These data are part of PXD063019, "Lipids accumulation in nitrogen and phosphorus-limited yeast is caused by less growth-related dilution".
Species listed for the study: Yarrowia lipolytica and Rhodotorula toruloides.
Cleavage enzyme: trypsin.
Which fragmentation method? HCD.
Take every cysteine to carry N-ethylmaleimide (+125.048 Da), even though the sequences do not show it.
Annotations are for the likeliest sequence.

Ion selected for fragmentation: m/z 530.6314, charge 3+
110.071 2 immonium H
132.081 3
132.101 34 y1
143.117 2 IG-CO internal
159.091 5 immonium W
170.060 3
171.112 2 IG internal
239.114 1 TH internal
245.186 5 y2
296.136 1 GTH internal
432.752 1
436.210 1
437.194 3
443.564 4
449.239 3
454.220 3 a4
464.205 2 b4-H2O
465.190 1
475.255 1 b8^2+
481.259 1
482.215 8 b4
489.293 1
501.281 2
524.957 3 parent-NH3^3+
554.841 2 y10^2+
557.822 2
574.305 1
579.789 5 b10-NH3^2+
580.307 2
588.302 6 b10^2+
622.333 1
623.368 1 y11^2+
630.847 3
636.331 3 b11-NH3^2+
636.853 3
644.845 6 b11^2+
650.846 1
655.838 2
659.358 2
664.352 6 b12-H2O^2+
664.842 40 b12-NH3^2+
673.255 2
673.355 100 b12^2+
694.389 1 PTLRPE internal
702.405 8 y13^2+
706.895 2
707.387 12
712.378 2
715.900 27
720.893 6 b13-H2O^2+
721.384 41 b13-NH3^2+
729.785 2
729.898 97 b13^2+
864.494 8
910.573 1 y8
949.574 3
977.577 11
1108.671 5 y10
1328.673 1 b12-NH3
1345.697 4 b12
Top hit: WGTHPTLRPEIGLL
Probability: 99%
Next best: none in contention
Modifications: none
Monoisotopic mass: 1588.8726 Da
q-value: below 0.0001
Termini: one end was not made by the enzyme